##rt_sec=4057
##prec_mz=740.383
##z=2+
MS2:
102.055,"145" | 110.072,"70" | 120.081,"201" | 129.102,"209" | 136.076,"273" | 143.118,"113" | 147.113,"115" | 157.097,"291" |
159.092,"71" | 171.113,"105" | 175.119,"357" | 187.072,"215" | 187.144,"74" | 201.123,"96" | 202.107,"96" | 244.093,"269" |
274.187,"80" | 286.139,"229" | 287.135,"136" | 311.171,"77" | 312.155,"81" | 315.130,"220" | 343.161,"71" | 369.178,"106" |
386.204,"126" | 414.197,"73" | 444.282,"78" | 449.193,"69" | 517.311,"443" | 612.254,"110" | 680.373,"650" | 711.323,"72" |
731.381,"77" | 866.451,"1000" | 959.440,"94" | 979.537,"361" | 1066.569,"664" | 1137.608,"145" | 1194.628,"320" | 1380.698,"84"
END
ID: VGEGASLWYGSVVR
Posterior probability: 99%
Modified residues: none
Elemental formula: C67H102N18O20
Calculated monoisotopic mass: 1478.7518 Da
Backbone bonds with an ion: 11 of 13
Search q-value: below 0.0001
Species: Ectocarpus siliculosus
Observed mass: 1478.751 Da
Order not fixed by the main ion series: G10-V12
Peak annotations: y1 +R (175.119) | y2 +V (274.187) | y5 +GSV (517.311) | y6 +Y (680.373) | y7 +W (866.451) | y8 +L (979.537) | y9 +S (1066.569) | y10 +A (1137.608) | y11 +G (1194.628) | y13 +GE (1380.698) | b2 +VG (157.097) | b3 +E (286.139) | b4 +G (343.161) | b5 +A (414.197) | a2 (129.102) | a5 (386.204) | parent-H2O^2 (731.381) | int. GE (187.072) | int. SL (201.123) | int. GEG (244.093) | int. GEGA (315.130) | immonium E (102.055) | immonium Y (136.076) | immonium W (159.092)

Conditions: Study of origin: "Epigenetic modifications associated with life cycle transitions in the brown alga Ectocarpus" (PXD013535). Taxonomy: Ectocarpus siliculosus. Conditions of this sample: strain: Ec32; material: histones from isolated nuclei; extract: acid-extracted histones, SDS-PAGE gel band, protease digest. The proteins underwent trypsin digestion. Acquisition: HCD on Q Exactive HF-X.